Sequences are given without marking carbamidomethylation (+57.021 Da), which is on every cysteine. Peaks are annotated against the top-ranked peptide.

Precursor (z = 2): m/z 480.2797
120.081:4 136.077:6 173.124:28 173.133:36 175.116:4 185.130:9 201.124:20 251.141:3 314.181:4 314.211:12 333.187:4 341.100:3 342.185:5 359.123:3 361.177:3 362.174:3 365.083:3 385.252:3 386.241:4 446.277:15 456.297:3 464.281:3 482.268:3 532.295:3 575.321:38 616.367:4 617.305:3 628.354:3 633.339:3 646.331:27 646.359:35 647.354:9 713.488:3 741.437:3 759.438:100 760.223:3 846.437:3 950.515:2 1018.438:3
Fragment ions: {"y(1)+": 175.116, "y(3)+": 333.187, "y(4)+": 446.277, "y(5)+": 575.321, "y(6)+": 646.359, "y(7)+": 759.438, "b(2)+": 201.124, "b(3)+": 314.211, "b(4)+": 385.252, "y(6)-H2O+": 628.354, "y(7)-H2O+": 741.437, "a(2)+": 173.133, "int(LA)": 185.130}
Ranking:
#1 SILAELTGR: 0.99
Molecular formula: C41H74N12O14
Calculated mass: 958.5447 Da
Matched intensity: 66%
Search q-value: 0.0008
Measured neutral mass: 958.545 Da
Order taken from the database: S1-I2, T7-G8

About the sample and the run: Species listed for the study: Pan troglodytes and Pongo pygmaeus. Recorded for this sample: material: sperm cells. Proteins were subjected to digestion with trypsin. Spectrometer: Orbitrap Fusion.